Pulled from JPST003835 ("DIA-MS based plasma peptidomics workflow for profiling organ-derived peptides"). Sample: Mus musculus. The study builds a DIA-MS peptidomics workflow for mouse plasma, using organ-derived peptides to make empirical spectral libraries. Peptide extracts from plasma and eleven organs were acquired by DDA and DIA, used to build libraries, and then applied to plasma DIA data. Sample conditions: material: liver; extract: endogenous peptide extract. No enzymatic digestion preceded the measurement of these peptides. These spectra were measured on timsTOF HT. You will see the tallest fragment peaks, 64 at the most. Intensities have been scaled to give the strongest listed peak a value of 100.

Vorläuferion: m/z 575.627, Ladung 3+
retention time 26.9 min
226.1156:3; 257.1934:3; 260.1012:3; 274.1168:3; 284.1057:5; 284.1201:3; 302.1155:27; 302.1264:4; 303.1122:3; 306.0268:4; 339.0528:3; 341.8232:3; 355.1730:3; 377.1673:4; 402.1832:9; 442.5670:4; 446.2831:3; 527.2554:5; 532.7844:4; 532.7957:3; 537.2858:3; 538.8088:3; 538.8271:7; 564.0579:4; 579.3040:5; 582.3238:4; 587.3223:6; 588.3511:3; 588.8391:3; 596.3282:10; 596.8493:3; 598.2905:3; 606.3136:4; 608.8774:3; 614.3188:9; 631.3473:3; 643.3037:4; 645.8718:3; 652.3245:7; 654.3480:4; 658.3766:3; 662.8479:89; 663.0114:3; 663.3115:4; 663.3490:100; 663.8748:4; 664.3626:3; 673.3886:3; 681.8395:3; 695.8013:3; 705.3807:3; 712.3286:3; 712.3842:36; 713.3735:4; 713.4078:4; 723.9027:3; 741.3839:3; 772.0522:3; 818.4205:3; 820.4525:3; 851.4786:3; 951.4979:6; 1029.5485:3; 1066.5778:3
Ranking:
  DWVPYINGKFKKDD, probability 99%
Formula: C81H117N19O23 | Monoisotopic mass: 1723.8570 Da | Matched intensity: 61% | Backbone bonds with an ion: 8 of 13 | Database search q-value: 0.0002 | Measured neutral mass: 1723.859 Da | Order not shown by the fragments: N7-K9, F10-K11, K12-D14
Annotation:
226.1156:3 "n/a"; 257.1934:3 "n/a"; 260.1012:3 "n/a"; 274.1168:3 "a2"; 284.1057:5 "b2-18"; 284.1201:3 "n/a"; 302.1155:27 "b2"; 302.1264:4 "n/a"; 303.1122:3 "n/a"; 306.0268:4 "n/a"; 339.0528:3 "n/a"; 341.8232:3 "n/a"; 355.1730:3 "n/a"; 377.1673:4 "y3"; 402.1832:9 "n/a"; 442.5670:4 "n/a"; 446.2831:3 "n/a"; 527.2554:5 "n/a"; 532.7844:4 "n/a"; 532.7957:3 "y9^2+"; 537.2858:3 "y13^3+"; 538.8088:3 "n/a"; 538.8271:7 "n/a"; 564.0579:4 "n/a"; 579.3040:5 "n/a"; 582.3238:4 "n/a"; 587.3223:6 "n/a"; 588.3511:3 "n/a"; 588.8391:3 "n/a"; 596.3282:10 "n/a"; 596.8493:3 "n/a"; 598.2905:3 "n/a"; 606.3136:4 "n/a"; 608.8774:3 "n/a"; 614.3188:9 "y10^2+"; 631.3473:3 "n/a"; 643.3037:4 "n/a"; 645.8718:3 "n/a"; 652.3245:7 "y5"; 654.3480:4 "y11-17^2+"; 658.3766:3 "n/a"; 662.8479:89 "y11^2+"; 663.0114:3 "n/a"; 663.3115:4 "n/a"; 663.3490:100 "y11^2+ iso1"; 663.8748:4 "n/a"; 664.3626:3 "n/a"; 673.3886:3 "n/a"; 681.8395:3 "n/a"; 695.8013:3 "n/a"; 705.3807:3 "n/a"; 712.3286:3 "n/a"; 712.3842:36 "y12^2+"; 713.3735:4 "n/a"; 713.4078:4 "n/a"; 723.9027:3 "n/a"; 741.3839:3 "n/a"; 772.0522:3 "n/a"; 818.4205:3 "n/a"; 820.4525:3 "n/a"; 851.4786:3 "n/a"; 951.4979:6 "y8"; 1029.5485:3 "n/a"; 1066.5778:3 "n/a"